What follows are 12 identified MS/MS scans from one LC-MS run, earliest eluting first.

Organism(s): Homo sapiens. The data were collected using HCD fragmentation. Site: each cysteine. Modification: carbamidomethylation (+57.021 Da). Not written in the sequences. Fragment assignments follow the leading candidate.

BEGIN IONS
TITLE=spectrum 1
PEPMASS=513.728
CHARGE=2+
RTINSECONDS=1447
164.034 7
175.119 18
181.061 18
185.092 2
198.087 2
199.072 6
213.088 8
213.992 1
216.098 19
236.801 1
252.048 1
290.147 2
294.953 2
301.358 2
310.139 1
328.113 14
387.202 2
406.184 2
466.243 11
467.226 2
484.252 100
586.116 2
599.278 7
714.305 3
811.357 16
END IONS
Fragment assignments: y(1) at 175.119, y(2) at 290.147, y(3) at 387.202, y(4) at 484.252, y(5) at 599.278, y(6) at 714.305, y(7) at 811.357, y(7)(2+) at 406.184, b(2) at 216.098, y(4)-H2O at 466.243, y(4)-NH3 at 467.226, b(2)-H2O at 198.087, b(2)-NH3 at 199.072, int(PD-CO) at 185.092, int(PD) at 213.088, int(DPP) at 310.139, int(PDD) at 328.113
Proposed peptides:
1. SQPDDPPDR (99%)
Calculated mass: 1025.4414 Da | Matched intensity: 86% | Bonds covered: 7 of 8 | Protein: Break repair meiotic recombinase recruitment factor 1 (BRME1, Q0VDD7) | Location: 189-197 | Measured neutral mass: 1025.441 Da

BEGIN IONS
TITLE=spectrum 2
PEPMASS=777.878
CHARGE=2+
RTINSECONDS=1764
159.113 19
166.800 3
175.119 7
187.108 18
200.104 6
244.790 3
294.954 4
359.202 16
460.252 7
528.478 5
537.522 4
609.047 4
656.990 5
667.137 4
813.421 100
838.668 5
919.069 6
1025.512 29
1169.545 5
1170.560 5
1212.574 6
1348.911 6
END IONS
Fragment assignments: y(1) at 175.119, y(3) at 359.202, y(4) at 460.252, y(7) at 813.421, y(9) at 1025.512, y(11) at 1169.545, b(2) at 187.108, a(2) at 159.113, int(AQ) at 200.104
Proposed peptides:
1. SVAQGSPDPQQTPSR (99%)
Calculated mass: 1553.7434 Da | Matched intensity: 77% | Bonds covered: 7 of 14 | Protein: Break repair meiotic recombinase recruitment factor 1 (BRME1, Q0VDD7) | Location: 303-317 | Measured neutral mass: 1553.741 Da

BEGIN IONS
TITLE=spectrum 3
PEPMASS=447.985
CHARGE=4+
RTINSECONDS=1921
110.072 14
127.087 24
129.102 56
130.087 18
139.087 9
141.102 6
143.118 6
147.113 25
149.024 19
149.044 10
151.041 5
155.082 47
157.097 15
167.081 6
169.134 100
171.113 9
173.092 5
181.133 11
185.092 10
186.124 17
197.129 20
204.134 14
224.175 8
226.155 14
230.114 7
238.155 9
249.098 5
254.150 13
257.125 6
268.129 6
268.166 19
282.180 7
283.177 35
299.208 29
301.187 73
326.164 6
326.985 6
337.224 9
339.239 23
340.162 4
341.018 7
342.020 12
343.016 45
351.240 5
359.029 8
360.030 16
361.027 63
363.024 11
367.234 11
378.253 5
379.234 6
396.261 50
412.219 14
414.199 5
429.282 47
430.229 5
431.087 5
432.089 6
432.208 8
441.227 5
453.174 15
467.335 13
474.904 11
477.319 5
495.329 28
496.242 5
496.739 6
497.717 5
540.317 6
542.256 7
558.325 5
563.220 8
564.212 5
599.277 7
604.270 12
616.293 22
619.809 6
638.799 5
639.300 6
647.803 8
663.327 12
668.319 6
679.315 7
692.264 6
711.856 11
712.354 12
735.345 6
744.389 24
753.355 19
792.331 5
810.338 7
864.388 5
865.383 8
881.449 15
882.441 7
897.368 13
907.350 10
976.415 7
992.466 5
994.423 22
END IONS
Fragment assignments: y(1) at 147.113, y(2) at 204.134, y(3) at 301.187, y(4) at 430.229, y(6) at 616.293, y(7) at 753.355, y(11)(2+) at 599.277, y(12)(2+) at 647.803, y(12)(3+) at 432.208, b(3) at 299.208, b(4) at 396.261, b(5) at 495.329, y(1)-H2O at 129.102, y(1)-NH3 at 130.087, y(2)-H2O at 186.124, y(3)-H2O at 283.177, y(4)-H2O at 412.219, y(7)-H2O at 735.345, y(8)-NH3 at 864.388, y(12)-H2O(2+) at 638.799, b(2)-H2O at 224.175, b(3)-NH3 at 282.180, b(3)-H2O(2+) at 141.102, b(4)-H2O at 378.253, b(4)-NH3 at 379.234, b(5)-H2O at 477.319, a(5) at 467.335, int(GPV) at 254.150, int(LGP) at 268.166, int(LGPV) at 367.234, int(PSTQ) at 414.199, int(HGEE) at 453.174, int(PSTQQ) at 542.256, int(PSTQQH) at 679.315, Imm-H at 110.072, y(12)-H2O(2+) M+1 at 639.300
Proposed peptides:
1. KLGPVPSTQQHGEEPGK (99%)
Calculated mass: 1787.9166 Da | Matched intensity: 41% | Bonds covered: 10 of 16 | Protein: Break repair meiotic recombinase recruitment factor 1 (BRME1, Q0VDD7) | Location: 49-65 | Measured neutral mass: 1787.911 Da

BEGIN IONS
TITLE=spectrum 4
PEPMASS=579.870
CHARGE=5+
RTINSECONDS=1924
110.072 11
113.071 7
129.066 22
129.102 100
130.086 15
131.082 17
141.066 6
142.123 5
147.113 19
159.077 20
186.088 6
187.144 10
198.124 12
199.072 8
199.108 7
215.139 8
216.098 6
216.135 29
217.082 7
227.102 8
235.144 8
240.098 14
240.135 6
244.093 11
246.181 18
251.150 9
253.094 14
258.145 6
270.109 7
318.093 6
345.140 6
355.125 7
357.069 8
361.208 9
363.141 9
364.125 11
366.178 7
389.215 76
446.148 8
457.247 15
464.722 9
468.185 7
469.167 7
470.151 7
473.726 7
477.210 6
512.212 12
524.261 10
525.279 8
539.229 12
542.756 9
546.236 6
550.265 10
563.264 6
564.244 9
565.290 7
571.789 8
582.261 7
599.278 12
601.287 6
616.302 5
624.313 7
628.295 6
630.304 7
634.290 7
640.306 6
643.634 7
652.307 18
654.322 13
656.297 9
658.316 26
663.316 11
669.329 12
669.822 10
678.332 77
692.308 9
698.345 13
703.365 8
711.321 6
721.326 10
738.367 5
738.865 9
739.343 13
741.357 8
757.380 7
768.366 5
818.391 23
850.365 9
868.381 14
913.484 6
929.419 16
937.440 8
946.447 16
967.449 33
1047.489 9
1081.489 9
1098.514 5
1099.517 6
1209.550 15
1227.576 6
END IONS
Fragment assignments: y(1) at 147.113, y(4) at 389.215, y(7) at 658.316, y(8) at 757.380, y(9) at 913.484, y(9)(2+) at 457.247, y(11)(2+) at 565.290, y(13)(2+) at 678.332, y(15)(3+) at 524.261, y(19)(3+) at 643.634, y(1)-H2O at 129.102, y(1)-NH3 at 130.086, y(2)-NH3 at 258.145, y(7)-H2O at 640.306, y(13)-H2O(2+) at 669.329, y(13)-NH3(2+) at 669.822, b(2)-H2O at 240.098, b(3)-H2O at 355.125, b(10)-H2O(2+) at 539.229, a(3) at 345.140, int(GAD) at 244.093, int(PGD) at 270.109, int(DDS) at 318.093, int(DHL) at 366.178, int(PGDGGQ) at 512.212, int(PETDR) at 599.278, int(PETDRV) at 698.345, Imm-H at 110.072
Proposed peptides:
1. [+42.0106]-SQDHLSEQGADDSKPETDRVPGDGGQK (90%)
Calculated mass: 2894.2915 Da | Matched intensity: 42% | Bonds covered: 9 of 26 | Protein: Break repair meiotic recombinase recruitment factor 1 (BRME1, Q0VDD7) | Location: 208-234 | Measured neutral mass: 2894.314 Da

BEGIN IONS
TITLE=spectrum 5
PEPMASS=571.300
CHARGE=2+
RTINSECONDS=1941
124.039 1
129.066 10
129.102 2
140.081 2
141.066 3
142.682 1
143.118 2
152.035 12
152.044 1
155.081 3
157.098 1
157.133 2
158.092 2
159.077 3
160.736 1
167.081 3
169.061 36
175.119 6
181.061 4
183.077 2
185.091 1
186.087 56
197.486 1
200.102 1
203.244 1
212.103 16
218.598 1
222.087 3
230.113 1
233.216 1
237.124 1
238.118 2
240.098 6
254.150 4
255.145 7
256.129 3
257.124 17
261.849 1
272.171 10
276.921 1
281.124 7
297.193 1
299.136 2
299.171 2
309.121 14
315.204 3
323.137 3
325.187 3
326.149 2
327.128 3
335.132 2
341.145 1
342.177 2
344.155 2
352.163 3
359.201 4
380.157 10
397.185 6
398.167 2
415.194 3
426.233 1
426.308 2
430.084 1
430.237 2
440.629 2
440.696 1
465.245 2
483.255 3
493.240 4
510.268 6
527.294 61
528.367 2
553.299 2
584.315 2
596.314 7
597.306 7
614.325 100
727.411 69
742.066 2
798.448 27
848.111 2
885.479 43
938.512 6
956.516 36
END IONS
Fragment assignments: y(1) at 175.119, y(2) at 272.171, y(3) at 359.201, y(4) at 430.237, y(5) at 527.294, y(6) at 614.325, y(7) at 727.411, y(8) at 798.448, y(9) at 885.479, y(10) at 956.516, b(2) at 186.087, b(3) at 257.124, b(4) at 344.155, b(5) at 415.194, y(2)-NH3 at 255.145, y(3)-NH3 at 342.177, y(6)-H2O at 596.314, y(10)-H2O at 938.512, b(2)-NH3 at 169.061, b(3)-NH3 at 240.098, b(4)-H2O at 326.149, b(4)-NH3 at 327.128, b(5)-H2O at 397.185, b(5)-NH3 at 398.167, b(6)-H2O at 510.268, a(2) at 158.092, int(AS-H2O) at 141.066, int(SP-CO) at 157.098, int(AS) at 159.077, int(SP-H2O) at 167.081, int(SP) at 185.091, int(QA) at 200.102, int(ASA-H2O) at 212.103, int(ASA) at 230.113, int(SPA-H2O) at 238.118, int(SPA) at 256.129
Proposed peptides:
1. GQASAISPASPR (99%)
Calculated mass: 1140.5887 Da | Matched intensity: 80% | Bonds covered: 10 of 11 | Protein: Break repair meiotic recombinase recruitment factor 1 (BRME1, Q0VDD7) | Location: 361-372 | Measured neutral mass: 1140.585 Da

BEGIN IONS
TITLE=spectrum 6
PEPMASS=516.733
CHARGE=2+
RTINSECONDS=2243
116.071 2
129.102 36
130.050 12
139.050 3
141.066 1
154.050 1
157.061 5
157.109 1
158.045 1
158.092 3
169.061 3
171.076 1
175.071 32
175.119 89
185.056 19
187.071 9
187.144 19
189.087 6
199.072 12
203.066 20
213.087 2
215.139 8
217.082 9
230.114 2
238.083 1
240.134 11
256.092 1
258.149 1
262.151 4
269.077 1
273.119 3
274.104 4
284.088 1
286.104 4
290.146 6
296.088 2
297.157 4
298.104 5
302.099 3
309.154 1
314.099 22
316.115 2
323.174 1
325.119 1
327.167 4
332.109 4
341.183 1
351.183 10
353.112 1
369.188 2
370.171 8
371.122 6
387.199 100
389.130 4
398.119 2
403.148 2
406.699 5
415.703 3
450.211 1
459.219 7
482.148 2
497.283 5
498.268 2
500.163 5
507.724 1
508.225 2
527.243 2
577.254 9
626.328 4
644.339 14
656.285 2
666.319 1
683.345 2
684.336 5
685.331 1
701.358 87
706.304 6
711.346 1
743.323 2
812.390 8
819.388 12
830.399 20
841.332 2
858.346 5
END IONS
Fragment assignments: y(1) at 175.119, y(2) at 290.146, y(3) at 387.199, y(4)(2+) at 258.149, y(5) at 644.339, y(6) at 701.358, y(6)(2+) at 351.183, y(7) at 830.399, y(7)(2+) at 415.703, y(8)(2+) at 459.219, b(2) at 203.066, b(3) at 332.109, b(4) at 389.130, b(7) at 743.323, b(8) at 858.346, y(1)-H2O at 157.109, y(1)-NH3 at 158.092, y(2)-NH3 at 273.119, y(3)-H2O at 369.188, y(3)-NH3 at 370.171, y(4)-H2O at 497.283, y(4)-NH3 at 498.268, y(5)-H2O at 626.328, y(6)-H2O at 683.345, y(6)-NH3 at 684.336, y(7)-H2O at 812.390, y(7)-H2O(2+) at 406.699, y(8)-H2O(2+) at 450.211, b(2)-H2O at 185.056, b(3)-H2O at 314.099, b(4)-H2O at 371.122, b(5)-H2O at 500.163, a(2) at 175.071, precursor-H2O(2+) at 507.724, precursor-NH3(2+) at 508.225, int(EG-H2O) at 169.061, int(EG) at 187.071, int(SE-CO) at 189.087, int(SE-H2O) at 199.072, int(PD) at 213.087, int(SE) at 217.082, int(SEG-H2O) at 256.092, int(SEG) at 274.104, int(EGE-H2O) at 298.104, int(EGE) at 316.115, int(KPD) at 341.183, int(SEGE) at 403.148
Proposed peptides:
1. DSEGEKPDR (99%)
Calculated mass: 1031.4520 Da | Matched intensity: 77% | Bonds covered: 8 of 8 | Protein: Break repair meiotic recombinase recruitment factor 1 (BRME1, Q0VDD7) | Location: 241-249 | Measured neutral mass: 1031.451 Da

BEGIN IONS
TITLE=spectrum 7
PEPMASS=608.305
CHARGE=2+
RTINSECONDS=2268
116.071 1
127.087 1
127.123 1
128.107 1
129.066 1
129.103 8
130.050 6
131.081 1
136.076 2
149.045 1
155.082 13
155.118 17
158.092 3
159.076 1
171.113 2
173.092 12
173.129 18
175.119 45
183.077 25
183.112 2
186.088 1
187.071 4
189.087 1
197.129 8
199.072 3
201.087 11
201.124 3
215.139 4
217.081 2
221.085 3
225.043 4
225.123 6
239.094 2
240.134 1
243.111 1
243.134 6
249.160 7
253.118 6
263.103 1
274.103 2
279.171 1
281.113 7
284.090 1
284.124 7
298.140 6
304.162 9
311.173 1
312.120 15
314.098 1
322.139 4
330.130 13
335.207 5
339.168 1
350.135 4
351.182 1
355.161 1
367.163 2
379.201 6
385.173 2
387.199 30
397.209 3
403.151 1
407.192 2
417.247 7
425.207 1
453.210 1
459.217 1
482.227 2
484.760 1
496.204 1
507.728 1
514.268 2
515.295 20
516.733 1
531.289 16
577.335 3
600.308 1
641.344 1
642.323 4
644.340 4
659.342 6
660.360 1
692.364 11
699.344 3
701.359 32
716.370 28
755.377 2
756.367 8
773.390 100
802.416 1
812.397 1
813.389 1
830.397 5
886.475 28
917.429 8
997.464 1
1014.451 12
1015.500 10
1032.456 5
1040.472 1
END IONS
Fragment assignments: y(1) at 175.119, y(2) at 304.162, y(3) at 417.247, y(4) at 531.289, y(5) at 659.342, y(6) at 716.370, y(7) at 773.390, y(7)(2+) at 387.199, y(8) at 886.475, b(2) at 201.087, b(3) at 330.130, y(1)-NH3 at 158.092, y(5)-H2O at 641.344, y(5)-NH3 at 642.323, y(6)-NH3 at 699.344, y(7)-H2O at 755.377, y(7)-NH3 at 756.367, b(2)-H2O at 183.077, b(3)-H2O at 312.120, b(4)-H2O at 425.207, b(5)-H2O at 482.227, a(2) at 173.092, int(LG) at 171.113, int(GQ) at 186.088, int(EL-CO) at 215.139, int(EL-H2O) at 225.123, int(EL) at 243.134
Proposed peptides:
1. EAELGGQNLER (90%)
Calculated mass: 1214.5891 Da | Matched intensity: 56% | Bonds covered: 9 of 10 | Protein: Break repair meiotic recombinase recruitment factor 1 (BRME1, Q0VDD7) | Location: 458-468 | Measured neutral mass: 1214.595 Da

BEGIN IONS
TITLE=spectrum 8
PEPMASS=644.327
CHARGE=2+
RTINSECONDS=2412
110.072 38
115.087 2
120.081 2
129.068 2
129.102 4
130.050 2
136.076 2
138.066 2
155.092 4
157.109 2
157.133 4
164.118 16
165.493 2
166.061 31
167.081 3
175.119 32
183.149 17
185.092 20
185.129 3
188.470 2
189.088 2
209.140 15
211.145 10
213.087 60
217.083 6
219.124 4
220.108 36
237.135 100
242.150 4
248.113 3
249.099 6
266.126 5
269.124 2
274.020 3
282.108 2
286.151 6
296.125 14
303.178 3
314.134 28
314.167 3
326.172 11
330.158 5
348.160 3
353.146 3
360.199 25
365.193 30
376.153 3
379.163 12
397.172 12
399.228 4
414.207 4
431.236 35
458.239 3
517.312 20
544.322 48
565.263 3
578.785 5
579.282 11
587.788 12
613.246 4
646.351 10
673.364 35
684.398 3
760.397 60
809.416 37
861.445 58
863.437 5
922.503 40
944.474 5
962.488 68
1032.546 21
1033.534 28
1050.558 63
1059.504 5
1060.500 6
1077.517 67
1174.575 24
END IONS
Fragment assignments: y(1) at 175.119, y(2) at 303.178, y(3) at 360.199, y(4) at 431.236, y(5) at 544.322, y(6) at 673.364, y(7) at 760.397, y(8) at 861.445, y(9) at 962.488, y(10) at 1077.517, y(11) at 1174.575, y(11)(2+) at 587.788, b(2) at 211.145, b(3) at 326.172, y(1)-H2O at 157.109, y(2)-NH3 at 286.151, y(4)-NH3 at 414.207, y(9)-H2O at 944.474, y(10)-H2O at 1059.504, y(10)-NH3 at 1060.500, y(11)-H2O(2+) at 578.785, y(11)-NH3(2+) at 579.282, a(2) at 183.149, int(AG) at 129.068, int(LA-CO) at 157.133, int(PD-CO) at 185.092, int(LA) at 185.129, int(TS) at 189.088, int(PD) at 213.087, int(DT) at 217.083, int(LAG) at 242.150, int(PDT-H2O) at 296.125, int(PDT) at 314.134
Proposed peptides:
1. IPDTTSELAGQR (90%)
Calculated mass: 1286.6466 Da | Matched intensity: 54% | Bonds covered: 11 of 11 | Protein: Break repair meiotic recombinase recruitment factor 1 (BRME1, Q0VDD7) | Location: 502-513 | Measured neutral mass: 1286.639 Da

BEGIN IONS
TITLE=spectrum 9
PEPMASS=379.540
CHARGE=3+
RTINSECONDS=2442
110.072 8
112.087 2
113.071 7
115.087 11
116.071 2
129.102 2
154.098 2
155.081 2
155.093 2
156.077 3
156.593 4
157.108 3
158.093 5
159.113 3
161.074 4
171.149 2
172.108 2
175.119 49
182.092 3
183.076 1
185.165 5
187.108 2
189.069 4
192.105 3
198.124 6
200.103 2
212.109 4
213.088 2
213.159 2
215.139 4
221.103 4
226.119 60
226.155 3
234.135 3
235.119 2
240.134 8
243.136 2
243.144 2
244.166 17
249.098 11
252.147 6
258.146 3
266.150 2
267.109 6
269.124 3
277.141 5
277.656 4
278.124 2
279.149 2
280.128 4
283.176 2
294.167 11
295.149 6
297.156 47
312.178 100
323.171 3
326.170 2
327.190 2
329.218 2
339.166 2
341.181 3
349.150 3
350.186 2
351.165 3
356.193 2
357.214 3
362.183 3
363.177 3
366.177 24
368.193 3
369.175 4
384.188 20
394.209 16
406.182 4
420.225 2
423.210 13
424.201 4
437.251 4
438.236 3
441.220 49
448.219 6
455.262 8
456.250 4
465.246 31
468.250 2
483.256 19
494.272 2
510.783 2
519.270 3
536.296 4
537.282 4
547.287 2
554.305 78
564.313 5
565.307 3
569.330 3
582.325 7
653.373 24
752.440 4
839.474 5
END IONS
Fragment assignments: y(1) at 175.119, y(2) at 312.178, y(2)(2+) at 156.593, y(3) at 441.220, y(4) at 554.305, y(4)(2+) at 277.656, y(5) at 653.373, y(5)(2+) at 327.190, y(6) at 752.440, y(7) at 839.474, b(2) at 226.119, b(3) at 297.156, b(4) at 384.188, b(5) at 483.256, b(6) at 582.325, y(1)-H2O at 157.108, y(1)-NH3 at 158.093, y(2)-H2O at 294.167, y(2)-NH3 at 295.149, y(3)-H2O at 423.210, y(3)-H2O(2+) at 212.109, y(4)-H2O at 536.296, y(4)-NH3 at 537.282, y(9)-H2O(2+) at 510.783, b(3)-NH3 at 280.128, b(4)-H2O at 366.177, b(5)-H2O at 465.246, b(6)-H2O at 564.313, a(2) at 198.124, a(4) at 356.193, a(5) at 455.262, int(SV-CO) at 159.113, int(QA-CO) at 172.108, int(VL-CO) at 185.165, int(SV) at 187.108, int(QA) at 200.103, int(VL) at 213.159, int(LE-CO) at 215.139, int(ASV-H2O) at 240.134, int(LE) at 243.136, int(EH-H2O) at 249.098, int(ASV) at 258.146, int(EH) at 267.109, int(ASVV) at 357.214, Imm-H at 110.072, Imm-R-NH3 at 112.087
Proposed peptides:
1. PQASVVLEHR as its M+1 isotope (90%)
Calculated mass: 1134.6146 Da | Matched intensity: 78% | Bonds covered: 8 of 9 | Protein: Break repair meiotic recombinase recruitment factor 1 (BRME1, Q0VDD7) | Location: 477-486 | Measured neutral mass: 1135.598 Da (M+1 peak)

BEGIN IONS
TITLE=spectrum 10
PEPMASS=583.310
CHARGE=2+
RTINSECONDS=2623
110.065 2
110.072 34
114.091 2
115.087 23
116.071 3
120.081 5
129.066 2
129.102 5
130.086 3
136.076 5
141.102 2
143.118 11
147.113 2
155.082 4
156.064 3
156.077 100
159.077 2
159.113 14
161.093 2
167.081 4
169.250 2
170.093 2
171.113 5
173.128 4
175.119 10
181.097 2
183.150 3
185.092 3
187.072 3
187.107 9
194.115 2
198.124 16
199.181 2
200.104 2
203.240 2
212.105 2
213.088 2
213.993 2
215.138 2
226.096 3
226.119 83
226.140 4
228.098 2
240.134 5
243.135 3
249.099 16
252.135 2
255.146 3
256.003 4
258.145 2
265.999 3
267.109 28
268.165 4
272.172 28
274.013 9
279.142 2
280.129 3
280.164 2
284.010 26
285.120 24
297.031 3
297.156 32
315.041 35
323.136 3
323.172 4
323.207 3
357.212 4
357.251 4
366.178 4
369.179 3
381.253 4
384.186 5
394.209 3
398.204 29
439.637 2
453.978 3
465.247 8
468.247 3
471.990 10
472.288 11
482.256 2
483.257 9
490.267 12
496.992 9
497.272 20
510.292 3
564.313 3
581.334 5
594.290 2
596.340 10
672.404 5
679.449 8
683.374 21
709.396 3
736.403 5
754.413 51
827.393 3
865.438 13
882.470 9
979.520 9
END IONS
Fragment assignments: y(1) at 156.077, y(2) at 285.120, y(3) at 398.204, y(4) at 497.272, y(5) at 596.340, y(6) at 683.374, y(7) at 754.413, y(8) at 882.470, y(9) at 979.520, y(9)(2+) at 490.267, b(2) at 187.107, b(5) at 483.257, y(2)-H2O at 267.109, y(7)-H2O at 736.403, y(8)-NH3 at 865.438, b(4)-H2O at 394.209, b(5)-H2O at 465.247, a(2) at 159.113, int(AS) at 159.077, int(SP-H2O) at 167.081, int(SP) at 185.092, int(PQ-CO) at 198.124, int(QA) at 200.104, int(LE-CO) at 215.138, int(PQ) at 226.119, int(ASV-H2O) at 240.134, int(LE) at 243.135, int(ASV) at 258.145, int(PQA) at 297.156, int(ASVV) at 357.212, int(SPQA) at 384.186, Imm-H at 110.072
Proposed peptides:
1. VSPQASVVLEH (90%)
Calculated mass: 1164.6139 Da | Matched intensity: 61% | Bonds covered: 9 of 10 | Protein: Break repair meiotic recombinase recruitment factor 1 (BRME1, Q0VDD7) | Location: 475-485 | Measured neutral mass: 1164.605 Da

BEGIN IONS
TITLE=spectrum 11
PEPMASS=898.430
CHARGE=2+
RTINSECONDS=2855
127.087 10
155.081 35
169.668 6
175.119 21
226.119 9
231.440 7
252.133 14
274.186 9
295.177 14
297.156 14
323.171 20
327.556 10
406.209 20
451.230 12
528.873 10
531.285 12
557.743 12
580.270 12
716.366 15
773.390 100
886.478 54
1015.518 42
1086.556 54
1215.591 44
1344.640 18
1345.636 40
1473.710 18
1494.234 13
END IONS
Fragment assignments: y(1) at 175.119, y(4) at 531.285, y(6) at 716.366, y(7) at 773.390, y(8) at 886.478, y(9) at 1015.518, y(10) at 1086.556, y(11) at 1215.591, y(12) at 1344.640, b(2) at 155.081, b(3) at 252.133, b(4) at 323.171, b(5) at 451.230, b(6) at 580.270, b(15)-H2O at 1473.710, a(2) at 127.087, a(4) at 295.177, int(GPA) at 226.119, int(PAQ) at 297.156, y(12) M+1 at 1345.636
Proposed peptides:
1. PGPAQEEAELGGQNLER as its M+1 isotope (90%)
Calculated mass: 1793.8544 Da | Matched intensity: 87% | Bonds covered: 12 of 16 | Protein: Break repair meiotic recombinase recruitment factor 1 (BRME1, Q0VDD7) | Location: 452-468 | Measured neutral mass: 1794.845 Da (M+1 peak)

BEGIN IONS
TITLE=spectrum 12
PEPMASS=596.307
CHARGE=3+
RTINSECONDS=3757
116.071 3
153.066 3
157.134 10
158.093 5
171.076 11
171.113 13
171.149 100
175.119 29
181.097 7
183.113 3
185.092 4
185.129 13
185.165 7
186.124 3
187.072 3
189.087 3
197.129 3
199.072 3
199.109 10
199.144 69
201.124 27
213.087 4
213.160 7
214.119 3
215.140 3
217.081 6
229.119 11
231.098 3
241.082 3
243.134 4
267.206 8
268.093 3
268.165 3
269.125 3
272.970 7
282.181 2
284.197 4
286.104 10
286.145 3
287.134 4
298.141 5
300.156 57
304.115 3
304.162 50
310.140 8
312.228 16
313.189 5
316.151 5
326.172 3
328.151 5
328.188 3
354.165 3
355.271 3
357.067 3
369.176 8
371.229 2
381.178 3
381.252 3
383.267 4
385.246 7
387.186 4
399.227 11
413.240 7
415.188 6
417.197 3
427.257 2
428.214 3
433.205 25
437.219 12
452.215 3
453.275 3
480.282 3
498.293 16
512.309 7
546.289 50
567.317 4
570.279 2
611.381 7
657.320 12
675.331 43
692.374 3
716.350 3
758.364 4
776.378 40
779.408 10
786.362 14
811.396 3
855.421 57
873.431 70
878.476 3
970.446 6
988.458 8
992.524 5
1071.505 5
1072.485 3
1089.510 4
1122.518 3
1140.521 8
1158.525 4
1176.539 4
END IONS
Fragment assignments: y(1) at 175.119, y(2) at 304.162, y(3) at 433.205, y(4) at 546.289, y(5) at 675.331, y(6) at 776.378, y(7) at 873.431, y(7)(2+) at 437.219, y(8) at 988.458, y(9) at 1089.510, y(10) at 1176.539, b(2) at 199.144, b(3) at 312.228, b(4) at 383.267, b(5) at 498.293, b(6) at 611.381, y(1)-NH3 at 158.093, y(2)-NH3 at 287.134, y(5)-H2O at 657.320, y(6)-H2O at 758.364, y(7)-H2O at 855.421, y(7)-H2O(2+) at 428.214, y(8)-H2O at 970.446, y(9)-H2O at 1071.505, y(9)-NH3 at 1072.485, y(10)-H2O at 1158.525, b(5)-H2O at 480.282, a(2) at 171.149, a(4) at 355.271, int(IA-CO) at 157.134, int(ST-H2O) at 171.076, int(PT-CO) at 171.113, int(PT-H2O) at 181.097, int(LS-H2O) at 183.113, int(DP-CO) at 185.092, int(IA) at 185.129, int(VI-CO) at 185.165, int(AD) at 187.072, int(ST) at 189.087, int(TD-H2O) at 199.072, int(PT) at 199.109, int(LS) at 201.124, int(DP) at 213.087, int(VI) at 213.160, int(EL-CO) at 215.140, int(TD) at 217.081, int(DL) at 229.119, int(TE) at 231.098, int(EL) at 243.134, int(VIA) at 284.197, int(STD-H2O) at 286.104, int(DLS-H2O) at 298.141, int(IAD) at 300.156, int(STD) at 304.115, int(PTE-H2O) at 310.140, int(DLS) at 316.151, int(PTE) at 328.151, int(ADLS) at 387.186, int(VIAD) at 399.227, int(IADL) at 413.240, int(DLST) at 417.197, int(PTELE) at 570.279
Proposed peptides:
1. VVIADLSTDPTELEER (99%)
Calculated mass: 1785.8996 Da | Matched intensity: 85% | Bonds covered: 14 of 15 | Protein: Break repair meiotic recombinase recruitment factor 1 (BRME1, Q0VDD7) | Location: 337-352 | Measured neutral mass: 1785.899 Da